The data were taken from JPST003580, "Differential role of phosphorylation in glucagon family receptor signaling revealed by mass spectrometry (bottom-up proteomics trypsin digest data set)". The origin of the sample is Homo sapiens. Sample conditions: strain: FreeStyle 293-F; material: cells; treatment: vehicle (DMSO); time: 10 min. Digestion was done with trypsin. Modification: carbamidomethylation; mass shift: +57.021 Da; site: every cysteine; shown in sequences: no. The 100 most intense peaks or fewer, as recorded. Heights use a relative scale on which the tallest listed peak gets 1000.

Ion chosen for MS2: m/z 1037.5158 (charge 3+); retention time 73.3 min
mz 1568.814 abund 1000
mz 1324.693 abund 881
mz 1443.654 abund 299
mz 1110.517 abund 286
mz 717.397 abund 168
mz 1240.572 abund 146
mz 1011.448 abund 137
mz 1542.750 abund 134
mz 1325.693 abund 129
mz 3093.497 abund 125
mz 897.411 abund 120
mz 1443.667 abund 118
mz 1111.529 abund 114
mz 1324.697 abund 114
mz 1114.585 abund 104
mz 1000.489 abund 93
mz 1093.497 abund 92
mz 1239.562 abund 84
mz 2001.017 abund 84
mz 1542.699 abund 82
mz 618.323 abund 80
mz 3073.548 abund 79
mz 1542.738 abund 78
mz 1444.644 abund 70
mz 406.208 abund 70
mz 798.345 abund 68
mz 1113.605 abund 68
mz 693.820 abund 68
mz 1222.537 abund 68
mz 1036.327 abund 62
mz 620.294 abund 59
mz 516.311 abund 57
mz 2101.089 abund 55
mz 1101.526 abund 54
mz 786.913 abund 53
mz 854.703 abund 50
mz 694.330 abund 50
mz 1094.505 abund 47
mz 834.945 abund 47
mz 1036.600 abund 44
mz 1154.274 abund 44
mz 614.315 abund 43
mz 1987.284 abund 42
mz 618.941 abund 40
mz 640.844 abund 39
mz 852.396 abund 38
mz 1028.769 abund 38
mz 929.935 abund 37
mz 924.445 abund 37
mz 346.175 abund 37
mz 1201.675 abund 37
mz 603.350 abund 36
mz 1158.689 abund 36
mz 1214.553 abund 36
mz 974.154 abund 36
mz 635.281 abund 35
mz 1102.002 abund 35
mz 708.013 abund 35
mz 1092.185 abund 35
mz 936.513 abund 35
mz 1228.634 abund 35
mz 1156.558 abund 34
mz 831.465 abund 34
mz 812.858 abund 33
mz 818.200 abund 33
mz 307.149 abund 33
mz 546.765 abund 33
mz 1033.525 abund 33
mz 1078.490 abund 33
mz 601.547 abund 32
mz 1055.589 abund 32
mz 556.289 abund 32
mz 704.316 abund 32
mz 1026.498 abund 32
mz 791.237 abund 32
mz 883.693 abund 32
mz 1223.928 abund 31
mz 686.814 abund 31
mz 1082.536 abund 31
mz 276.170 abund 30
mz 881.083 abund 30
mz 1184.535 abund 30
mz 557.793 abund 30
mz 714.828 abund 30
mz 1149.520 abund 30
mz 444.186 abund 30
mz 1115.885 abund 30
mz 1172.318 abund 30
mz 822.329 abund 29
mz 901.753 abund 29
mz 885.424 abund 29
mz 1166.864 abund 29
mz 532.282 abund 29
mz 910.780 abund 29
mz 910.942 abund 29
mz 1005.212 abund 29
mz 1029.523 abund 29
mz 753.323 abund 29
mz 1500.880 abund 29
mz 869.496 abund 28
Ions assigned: y4 at 516.311, y5 at 603.350, y7 at 831.465, y10 at 1113.605, y11++ at 614.315, y12 at 1324.693, y14 at 1568.814, y18 at 2001.017, b6 at 635.281, b7 at 798.345, b8 at 897.411, b9 at 1011.448, b10 at 1110.517, b11 at 1239.562, b13 at 1443.654, b14 at 1542.738, b10-NH3 at 1093.497, b11-NH3 at 1222.537, a10 at 1082.536, b10-NH3 isotope at 1094.505, b10 isotope at 1111.529, y12 isotope at 1325.693
Candidate sequences: {"QSAFSNYVNVEFGVPFPNPANDLSDLLR": "99%"}
Calculated monoisotopic mass: 3109.5145 Da | Cleavages seen: 14 of 27 | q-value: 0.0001 | Order not shown by the fragments: Q1-N6, F12-G13, P15-F16, P19-N21, D22-L23, D25-R28